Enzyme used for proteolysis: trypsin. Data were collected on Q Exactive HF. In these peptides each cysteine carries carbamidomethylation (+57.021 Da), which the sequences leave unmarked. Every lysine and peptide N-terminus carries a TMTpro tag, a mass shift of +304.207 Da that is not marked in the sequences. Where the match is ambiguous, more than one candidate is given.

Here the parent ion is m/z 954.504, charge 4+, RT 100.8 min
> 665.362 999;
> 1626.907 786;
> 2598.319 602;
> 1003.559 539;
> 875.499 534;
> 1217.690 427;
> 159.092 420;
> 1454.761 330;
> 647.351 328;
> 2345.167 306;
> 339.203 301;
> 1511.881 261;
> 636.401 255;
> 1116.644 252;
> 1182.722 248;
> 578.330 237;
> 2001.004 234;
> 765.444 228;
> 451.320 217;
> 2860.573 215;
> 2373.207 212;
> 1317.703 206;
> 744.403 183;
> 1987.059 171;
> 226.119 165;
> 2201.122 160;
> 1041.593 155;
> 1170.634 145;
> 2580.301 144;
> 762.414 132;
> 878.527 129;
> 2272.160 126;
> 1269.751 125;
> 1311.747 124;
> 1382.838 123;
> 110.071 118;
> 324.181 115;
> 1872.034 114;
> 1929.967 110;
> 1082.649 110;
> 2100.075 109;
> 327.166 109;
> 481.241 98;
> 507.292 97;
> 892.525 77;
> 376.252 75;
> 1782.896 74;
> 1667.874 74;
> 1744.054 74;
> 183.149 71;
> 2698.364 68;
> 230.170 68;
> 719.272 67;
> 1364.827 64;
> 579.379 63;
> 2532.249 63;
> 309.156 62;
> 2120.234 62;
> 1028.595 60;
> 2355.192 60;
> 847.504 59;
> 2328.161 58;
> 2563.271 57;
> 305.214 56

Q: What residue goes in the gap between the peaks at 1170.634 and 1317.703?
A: Gap of 147.069 observed, consistent with residue mass 147.068 for phenylalanine (F).

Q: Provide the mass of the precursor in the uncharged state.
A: 3813.987 Da, i.e. (m/z − 1.00728) × 4.

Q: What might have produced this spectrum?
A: AMASPLQITPQTATVAFDNVHFEYIEGQK
Posterior probability: 0.99
Lower-ranked matches: nothing close

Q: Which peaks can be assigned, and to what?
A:
665.362,b4
2598.319,y20
1003.559,b7
875.499,b6
1217.690,b9
1454.761,y9
647.351,b4-H2O
339.203,int. PLQ
636.401,y3
1116.644,b8
578.330,b3
2001.004,y14
765.444,y4
451.320,y1
2373.207,y18
1317.703,y8
744.403,b5-H2O
226.119,int. PQ
2201.122,y16
1041.593,y6
1170.634,y7
2580.301,y20-H2O
762.414,b5
878.527,y5
2272.160,y17
110.071,immonium H
1929.967,y13
2100.075,y15
327.166,int. TPQ
507.292,b2
376.252,b1
1782.896,y12
1667.874,y11
579.379,y2
309.156,int. TPQ-H2O
2355.192,y18-H2O
847.504,a6
305.214,whole tag

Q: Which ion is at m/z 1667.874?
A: m/z 1667.874: y11, the last 11 residues (NVHFEYIEGQK), charge 1+.

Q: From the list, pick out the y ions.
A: y1, y2, y3, y4, y5, y6, y7, y8, y9, y11, y12, y13, y14, y15, y16, y17, y18 and y20.